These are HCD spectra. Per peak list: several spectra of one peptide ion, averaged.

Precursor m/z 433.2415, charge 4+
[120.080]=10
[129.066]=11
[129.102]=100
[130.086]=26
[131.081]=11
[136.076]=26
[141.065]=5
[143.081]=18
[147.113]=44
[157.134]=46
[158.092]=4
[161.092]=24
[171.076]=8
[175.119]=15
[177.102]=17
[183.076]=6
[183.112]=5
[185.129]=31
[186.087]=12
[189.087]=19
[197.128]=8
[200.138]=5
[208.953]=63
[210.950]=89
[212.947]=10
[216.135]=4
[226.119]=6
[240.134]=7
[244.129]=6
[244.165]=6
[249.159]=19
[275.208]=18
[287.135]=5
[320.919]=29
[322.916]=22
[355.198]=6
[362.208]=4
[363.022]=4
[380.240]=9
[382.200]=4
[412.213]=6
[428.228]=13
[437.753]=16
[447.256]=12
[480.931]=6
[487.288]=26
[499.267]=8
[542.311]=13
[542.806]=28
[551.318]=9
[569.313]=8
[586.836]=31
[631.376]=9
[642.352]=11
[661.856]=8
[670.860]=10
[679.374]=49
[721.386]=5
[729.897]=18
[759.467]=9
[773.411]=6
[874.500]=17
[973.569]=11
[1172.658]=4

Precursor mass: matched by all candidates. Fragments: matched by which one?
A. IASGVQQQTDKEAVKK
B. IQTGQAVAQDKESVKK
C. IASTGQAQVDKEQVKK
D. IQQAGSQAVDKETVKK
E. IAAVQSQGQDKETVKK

C, which is IASTGQAQVDKEQVKK. Matches among the b and y ions: 5 for A, 2 for B, 16 for C, 2 for D and 4 for E.

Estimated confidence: 0.99
Fragment assignments:
y(1)-H2O+	129.10
y(1)-NH3+	130.09
y(1)+	147.11
a(2)+	157.13
internal-GQ-CO	158.09
internal-ST-CO	161.09
internal-ST-H2O	171.08
b(2)+	185.13
internal-GQ	186.09
internal-ST	189.09
internal-DK-CO	216.14
internal-DK	244.13
a(3)+	244.17
y(2)+	275.21
internal-TGQ	287.14
b(4)-H2O+	355.20
y(6)++	380.24
y(7)++	437.75
y(8)++	487.29
y(9)-H2O++	542.31
y(9)-NH3++	542.81
y(9)++	551.32
y(10)++	586.84
y(5)+	631.38
y(11)-NH3++	642.35
y(12)-NH3++	670.86
y(12)++	679.37
y(13)-NH3++	721.39
y(13)++	729.90
y(6)+	759.47
y(14)++	773.41
y(7)+	874.50
y(8)+	973.57
y(10)+	1172.66